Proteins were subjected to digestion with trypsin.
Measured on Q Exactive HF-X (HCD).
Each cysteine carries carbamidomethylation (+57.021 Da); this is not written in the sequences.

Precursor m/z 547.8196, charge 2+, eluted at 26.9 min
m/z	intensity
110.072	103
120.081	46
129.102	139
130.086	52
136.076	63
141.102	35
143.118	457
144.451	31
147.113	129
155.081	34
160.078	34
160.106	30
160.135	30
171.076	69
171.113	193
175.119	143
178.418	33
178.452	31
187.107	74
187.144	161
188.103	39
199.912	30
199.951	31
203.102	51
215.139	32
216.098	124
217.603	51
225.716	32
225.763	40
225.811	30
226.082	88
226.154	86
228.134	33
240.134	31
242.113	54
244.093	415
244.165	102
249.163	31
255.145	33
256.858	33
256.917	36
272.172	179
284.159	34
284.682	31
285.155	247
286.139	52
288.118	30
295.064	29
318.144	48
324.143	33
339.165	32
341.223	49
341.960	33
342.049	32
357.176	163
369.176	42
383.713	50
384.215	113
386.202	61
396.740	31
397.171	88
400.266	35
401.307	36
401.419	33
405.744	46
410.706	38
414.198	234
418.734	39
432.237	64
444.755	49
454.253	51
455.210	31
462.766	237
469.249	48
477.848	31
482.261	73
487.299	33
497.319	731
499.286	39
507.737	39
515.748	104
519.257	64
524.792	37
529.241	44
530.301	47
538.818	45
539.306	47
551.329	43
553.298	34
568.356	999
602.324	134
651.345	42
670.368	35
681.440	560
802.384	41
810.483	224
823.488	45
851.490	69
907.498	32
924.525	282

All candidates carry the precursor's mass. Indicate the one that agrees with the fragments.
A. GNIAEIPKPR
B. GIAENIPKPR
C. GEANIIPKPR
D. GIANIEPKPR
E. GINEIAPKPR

Choose E, GINEIAPKPR.

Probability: 99%
Peak labels:
175.12 → y(1)
272.17 → y(2)
400.27 → y(3)
497.32 → y(4)
568.36 → y(5)
284.68 → y(5)^2
681.44 → y(6)
341.22 → y(6)^2
810.48 → y(7)
405.74 → y(7)^2
924.53 → y(8)
462.77 → y(8)^2
171.11 → b(2)
285.16 → b(3)
414.20 → b(4)
255.15 → y(2)-NH3
551.33 → y(5)-NH3
396.74 → y(7)-H2O^2
907.50 → y(8)-NH3
454.25 → y(8)-NH3^2
397.17 → b(4)-NH3
143.12 → a(2)
386.20 → a(4)
538.82 → precursor-H2O^2
539.31 → precursor-NH3^2
216.10 → NE-CO internal
226.08 → NE-H2O internal
226.15 → PK internal
228.13 → IN internal
244.09 → NE internal
339.17 → INE-H2O internal
357.18 → INE internal